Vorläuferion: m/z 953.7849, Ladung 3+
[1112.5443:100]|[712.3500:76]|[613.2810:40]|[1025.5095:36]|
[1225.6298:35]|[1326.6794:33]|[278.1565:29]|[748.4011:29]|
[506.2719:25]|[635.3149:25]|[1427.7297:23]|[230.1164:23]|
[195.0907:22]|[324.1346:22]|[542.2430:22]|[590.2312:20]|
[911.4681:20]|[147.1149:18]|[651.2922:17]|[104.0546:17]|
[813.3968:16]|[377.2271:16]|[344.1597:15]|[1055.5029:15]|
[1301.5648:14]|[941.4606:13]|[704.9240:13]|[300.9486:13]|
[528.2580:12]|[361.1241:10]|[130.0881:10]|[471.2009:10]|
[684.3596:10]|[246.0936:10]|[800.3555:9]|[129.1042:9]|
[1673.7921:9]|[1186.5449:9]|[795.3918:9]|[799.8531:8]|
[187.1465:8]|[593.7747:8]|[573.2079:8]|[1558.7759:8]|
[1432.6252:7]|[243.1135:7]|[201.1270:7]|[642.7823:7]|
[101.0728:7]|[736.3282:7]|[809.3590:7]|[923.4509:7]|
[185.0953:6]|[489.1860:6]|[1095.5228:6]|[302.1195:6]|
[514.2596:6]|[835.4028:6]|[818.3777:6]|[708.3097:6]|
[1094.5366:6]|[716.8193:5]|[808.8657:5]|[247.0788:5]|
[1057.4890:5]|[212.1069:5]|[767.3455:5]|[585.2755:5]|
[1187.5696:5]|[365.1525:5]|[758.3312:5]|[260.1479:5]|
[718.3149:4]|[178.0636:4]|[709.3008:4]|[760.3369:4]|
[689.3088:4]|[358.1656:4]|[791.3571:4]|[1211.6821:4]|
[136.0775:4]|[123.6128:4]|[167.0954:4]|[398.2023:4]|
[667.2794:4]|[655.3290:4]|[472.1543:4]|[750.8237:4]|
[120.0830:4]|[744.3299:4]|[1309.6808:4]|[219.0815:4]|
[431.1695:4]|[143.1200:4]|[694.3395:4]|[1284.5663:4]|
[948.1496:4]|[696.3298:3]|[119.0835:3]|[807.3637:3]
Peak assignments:
147.1149	y1
278.1565	y2
377.2271	y3
506.2719	y4
635.3149	y5
748.4011	y6
911.4681	y7
1025.5095	y8
1112.5443	y9
1225.6298	y10
1326.6794	y11
1427.7297	y12
1558.7759	y13
1673.7921	y14
195.0907	b2
324.1346	b3
471.2009	b4
542.2430	b5
613.2810	b6
712.3500	b7
813.3968	b8
941.4606	b9
1055.5029	b10
528.2580	b10++
1186.5449	b11
593.7747	b11++
1301.5648	b12
651.2922	b12++
1432.6252	b13
716.8193	b13++
129.1042	y1-H2O
130.0881	y1-NH3
260.1479	y2-H2O
1094.5366	y9-H2O
1095.5228	y9-NH3
655.3290	y11-NH3++
694.3395	b7-H2O
795.3918	b8-H2O
398.2023	b8-H2O++
923.4509	b9-H2O
642.7823	b12-NH3++
758.3312	b14-H2O++
167.0954	a2
684.3596	a7
201.1270	VT internal
212.1069	TQ-H2O internal
219.0815	MD-CO internal
230.1164	TQ internal
243.1135	QN internal
246.0936	NM internal
247.0788	MD internal
344.1597	TQN internal
358.1656	EEV internal
361.1241	NMD internal
365.1525	SNY internal
489.1860	QNMD internal
101.0728	Imm-Q
104.0546	Imm-M
120.0830	Imm-F
136.0775	Imm-Y
Candidate sequences: {"GHEFAAVTQNMDMTTLSNYLEEVMK": 0.99}
Modifications: none
Molecular formula: C122H191N31O42S3
Monoisotopic mass: 2858.2925 Da
Backbone bonds with an ion: 23 of 24
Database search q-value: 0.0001
From protein: Phosphoketolase family protein (C122C_1576, A0A9Q3SWF7)
Protein positions: 403-427
Taxon: Leuconostoc gasicomitatum
Measured neutral mass: 2858.333 Da
Order not shown by the fragments: G1-H2

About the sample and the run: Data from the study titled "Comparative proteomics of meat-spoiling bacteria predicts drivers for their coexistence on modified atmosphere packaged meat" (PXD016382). Conditions of this sample: material: bacterial cells; medium: meat simulation medium; time: exponential growth phase. Digestion enzyme: trypsin. MS/MS on Q Exactive HF-X, fragmentation by HCD.